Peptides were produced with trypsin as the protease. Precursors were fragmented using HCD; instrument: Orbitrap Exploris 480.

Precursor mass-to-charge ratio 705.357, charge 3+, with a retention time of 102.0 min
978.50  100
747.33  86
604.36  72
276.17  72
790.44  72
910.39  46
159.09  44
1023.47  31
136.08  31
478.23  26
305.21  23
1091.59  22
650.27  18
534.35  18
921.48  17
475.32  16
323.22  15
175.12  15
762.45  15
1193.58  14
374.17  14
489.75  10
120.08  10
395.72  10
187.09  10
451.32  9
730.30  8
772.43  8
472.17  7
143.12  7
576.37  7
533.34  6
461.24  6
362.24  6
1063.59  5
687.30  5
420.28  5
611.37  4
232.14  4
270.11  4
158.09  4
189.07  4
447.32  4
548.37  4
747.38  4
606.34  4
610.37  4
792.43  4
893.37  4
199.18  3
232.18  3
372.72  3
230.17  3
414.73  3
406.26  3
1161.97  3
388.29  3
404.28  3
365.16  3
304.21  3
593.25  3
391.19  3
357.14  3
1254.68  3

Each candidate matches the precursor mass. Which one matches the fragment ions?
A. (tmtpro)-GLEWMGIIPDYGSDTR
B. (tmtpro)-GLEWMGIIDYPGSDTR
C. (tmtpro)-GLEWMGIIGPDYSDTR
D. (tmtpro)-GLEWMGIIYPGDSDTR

D, that is, (tmtpro)-GLEWMGIIYPGDSDTR. Match counts for b and y ions: 14 for A, 14 for B, 14 for C and 18 for D.

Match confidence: firm, 99%
Ions assigned: 136.08 [imm Y], 158.09 [y1-NH3], 159.09 [imm W], 175.12 [y1], 189.07 [int. MG], 270.11 [int. PGD], 276.17 [y2], 305.21 [cleaved tag], 357.14 [int. PGDS], 362.24 [b1], 365.16 [y7-H2O^2+], 374.17 [y7^2+], 391.19 [y3], 447.32 [a2], 472.17 [int. PGDSD], 475.32 [b2], 478.23 [y4], 576.37 [a3], 593.25 [y5], 604.36 [b3], 650.27 [y6], 730.30 [y7-NH3], 747.33 [y7], 762.45 [a4], 772.43 [b4-H2O], 790.44 [b4], 893.37 [y8-NH3], 910.39 [y8], 921.48 [b5], 978.50 [b6], 1023.47 [y9], 1063.59 [a7], 1091.59 [b7], 1193.58 [y11]